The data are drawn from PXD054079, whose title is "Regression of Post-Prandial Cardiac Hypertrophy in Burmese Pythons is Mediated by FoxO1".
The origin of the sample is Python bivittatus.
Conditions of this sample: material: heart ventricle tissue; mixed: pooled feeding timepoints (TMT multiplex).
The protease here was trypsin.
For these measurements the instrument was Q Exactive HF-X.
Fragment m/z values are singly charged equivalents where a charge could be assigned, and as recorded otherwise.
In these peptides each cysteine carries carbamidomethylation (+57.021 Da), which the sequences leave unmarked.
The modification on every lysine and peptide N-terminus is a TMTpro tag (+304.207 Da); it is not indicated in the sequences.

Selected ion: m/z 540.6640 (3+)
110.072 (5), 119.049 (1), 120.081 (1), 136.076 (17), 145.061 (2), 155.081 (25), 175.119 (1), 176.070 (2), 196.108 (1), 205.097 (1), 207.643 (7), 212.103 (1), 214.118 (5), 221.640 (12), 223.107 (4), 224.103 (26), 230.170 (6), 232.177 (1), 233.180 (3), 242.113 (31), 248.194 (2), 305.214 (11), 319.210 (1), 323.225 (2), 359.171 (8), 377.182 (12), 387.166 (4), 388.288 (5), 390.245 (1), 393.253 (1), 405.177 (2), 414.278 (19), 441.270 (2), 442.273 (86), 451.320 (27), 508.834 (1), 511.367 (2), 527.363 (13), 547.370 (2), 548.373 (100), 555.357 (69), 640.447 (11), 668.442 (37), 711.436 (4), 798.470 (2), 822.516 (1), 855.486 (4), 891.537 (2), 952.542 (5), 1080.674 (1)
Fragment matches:
y1: 451.320
y2: 548.373
y3: 711.436
y4: 798.470
y5: 855.486
y6: 952.542
b1: 442.273
b1++: 221.640
b2: 555.357
b3: 668.442
b5: 822.516
b6-H2O: 891.537
a1: 414.278
a2: 527.363
a3: 640.447
int GS: 145.061
int PG: 155.081
int PGS-H2O: 224.103
int PGS: 242.113
int PGSY: 405.177
immonium H: 110.072
immonium Y: 136.076
cleaved tag: 305.214
Matches:
1) HLLPGSYPK (confidence 0.99)
Molecular formula: C64[13C]14H124N14[15N]4O18
Monoisotopic mass: 1618.9692 Da
Backbone bonds with an ion: 8 of 8
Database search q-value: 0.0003
Protein match: NADH dehydrogenase [ubiquinone] 1 beta subcomplex subunit 8, mitochondrial (NDUFB8, A0A9F5N2U8)
Species: Python bivittatus
Precursor neutral mass: 1618.970 Da
Residues the ladder does not order: none